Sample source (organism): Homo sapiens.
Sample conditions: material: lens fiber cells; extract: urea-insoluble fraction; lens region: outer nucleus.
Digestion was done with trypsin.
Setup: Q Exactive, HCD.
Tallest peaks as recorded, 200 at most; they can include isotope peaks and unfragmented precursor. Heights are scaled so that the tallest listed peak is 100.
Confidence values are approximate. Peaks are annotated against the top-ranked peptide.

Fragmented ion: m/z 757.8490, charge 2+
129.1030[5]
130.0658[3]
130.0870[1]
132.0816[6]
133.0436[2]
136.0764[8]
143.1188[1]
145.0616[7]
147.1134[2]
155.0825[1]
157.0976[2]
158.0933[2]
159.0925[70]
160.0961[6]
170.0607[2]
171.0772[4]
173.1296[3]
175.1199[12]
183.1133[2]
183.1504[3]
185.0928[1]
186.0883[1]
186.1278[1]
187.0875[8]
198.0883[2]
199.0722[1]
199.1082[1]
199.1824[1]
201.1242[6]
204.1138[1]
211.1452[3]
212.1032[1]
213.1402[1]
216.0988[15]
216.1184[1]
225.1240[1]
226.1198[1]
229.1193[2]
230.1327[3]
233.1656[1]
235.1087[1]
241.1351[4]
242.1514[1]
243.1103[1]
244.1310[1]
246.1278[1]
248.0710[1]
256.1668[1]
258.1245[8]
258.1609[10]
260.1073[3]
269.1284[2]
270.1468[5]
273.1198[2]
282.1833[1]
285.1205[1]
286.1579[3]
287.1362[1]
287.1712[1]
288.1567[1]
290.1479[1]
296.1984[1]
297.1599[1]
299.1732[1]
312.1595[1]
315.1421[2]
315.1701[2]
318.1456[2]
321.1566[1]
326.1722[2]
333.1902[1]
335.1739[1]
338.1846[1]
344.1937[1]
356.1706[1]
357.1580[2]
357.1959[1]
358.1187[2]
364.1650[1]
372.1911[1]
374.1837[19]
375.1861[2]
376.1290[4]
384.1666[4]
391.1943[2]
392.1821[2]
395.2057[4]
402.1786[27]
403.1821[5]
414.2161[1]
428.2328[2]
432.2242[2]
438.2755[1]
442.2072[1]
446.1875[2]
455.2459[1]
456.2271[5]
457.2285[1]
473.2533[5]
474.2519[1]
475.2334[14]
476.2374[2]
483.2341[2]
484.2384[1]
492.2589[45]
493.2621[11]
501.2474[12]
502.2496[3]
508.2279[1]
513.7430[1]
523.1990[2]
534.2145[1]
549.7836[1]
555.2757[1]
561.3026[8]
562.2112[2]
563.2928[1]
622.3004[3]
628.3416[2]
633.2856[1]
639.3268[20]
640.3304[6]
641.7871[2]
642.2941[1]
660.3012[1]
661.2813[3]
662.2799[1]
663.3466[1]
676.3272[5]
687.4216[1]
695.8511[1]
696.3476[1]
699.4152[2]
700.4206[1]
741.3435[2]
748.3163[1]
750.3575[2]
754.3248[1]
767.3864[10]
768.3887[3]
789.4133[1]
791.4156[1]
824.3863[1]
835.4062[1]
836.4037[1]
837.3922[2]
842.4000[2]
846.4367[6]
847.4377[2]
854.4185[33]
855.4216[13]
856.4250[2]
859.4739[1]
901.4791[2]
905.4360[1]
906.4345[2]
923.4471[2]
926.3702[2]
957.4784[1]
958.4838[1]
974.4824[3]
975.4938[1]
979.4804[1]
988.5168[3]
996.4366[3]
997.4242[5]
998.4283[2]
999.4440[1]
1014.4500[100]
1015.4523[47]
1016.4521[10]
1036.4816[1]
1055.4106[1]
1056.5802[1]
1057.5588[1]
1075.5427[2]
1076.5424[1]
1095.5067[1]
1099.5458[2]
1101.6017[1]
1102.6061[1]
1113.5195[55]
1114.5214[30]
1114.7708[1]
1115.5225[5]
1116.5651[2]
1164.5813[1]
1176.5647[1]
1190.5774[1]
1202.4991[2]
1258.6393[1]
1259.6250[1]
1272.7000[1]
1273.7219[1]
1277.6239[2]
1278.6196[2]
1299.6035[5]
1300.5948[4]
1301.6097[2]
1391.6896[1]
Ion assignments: 133.04 is immonium C(cam) | 136.08 is immonium Y | 145.06 is b2 | 155.08 is int PG | 158.09 is y1-NH3 | 159.09 is immonium W | 160.10 is immonium W isotope | 175.12 is y1 | 198.09 is b3-H2O | 216.10 is b3 | 248.07 is int C[+57.0215]S | 258.12 is int AW | 258.16 is int WV-CO | 260.11 is int VC[+57.0215] | 286.16 is int WV | 318.15 is int PGY | 321.16 is y2-NH3 | 338.18 is y2 | 357.20 is int AWV | 358.12 is int C[+57.0215]SQ-H2O | 374.18 is a4 | 375.19 is a4 isotope | 376.13 is int C[+57.0215]SQ | 384.17 is b4-H2O | 395.21 is y3 | 402.18 is b4 | 403.18 is b4 isotope | 414.22 is int GAWV | 446.19 is int WVC[+57.0215] | 473.25 is a5 | 474.25 is a5 isotope | 475.23 is y4-NH3 | 476.24 is y4-NH3 isotope | 483.23 is b5-H2O | 484.24 is b5-H2O isotope | 492.26 is y4 | 493.26 is y4 isotope | 501.25 is b5 | 502.25 is b5 isotope | 523.20 is int C[+57.0215]SQF | 622.30 is y5-NH3 | 633.29 is a6 | 639.33 is y5 | 640.33 is y5 isotope | 641.79 is y10-NH3++ | 642.29 is y10-NH3++ isotope | 661.28 is b6 | 662.28 is b6 isotope | 748.32 is b7 | 750.36 is y6-NH3 | 767.39 is y6 | 768.39 is y6 isotope | 837.39 is y7-NH3 | 854.42 is y7 | 855.42 is y7 isotope | 856.43 is y7 2nd isotope | 996.44 is y8-H2O | 997.42 is y8-NH3 | 998.43 is y8-NH3 isotope | 1014.45 is y8 | 1015.45 is y8 isotope | 1016.45 is y8 2nd isotope | 1095.51 is y9-H2O | 1113.52 is y9 | 1114.52 is y9 isotope | 1115.52 is y9 2nd isotope | 1299.60 is y10
Match: SGAWVC[+57.0215]SQFPGYR
Certainty: secure
Chemical formula: C68H95N19O19S
Theoretical neutral mass: 1513.6772 Da
Backbone bonds with an ion: 11 of 12
Source protein: Beta-crystallin A4 (CRYBA4, P53673)
Precursor neutral mass: 1513.683 Da
Peptide ends: one end was not made by the enzyme
Order not shown by the fragments: S1-G2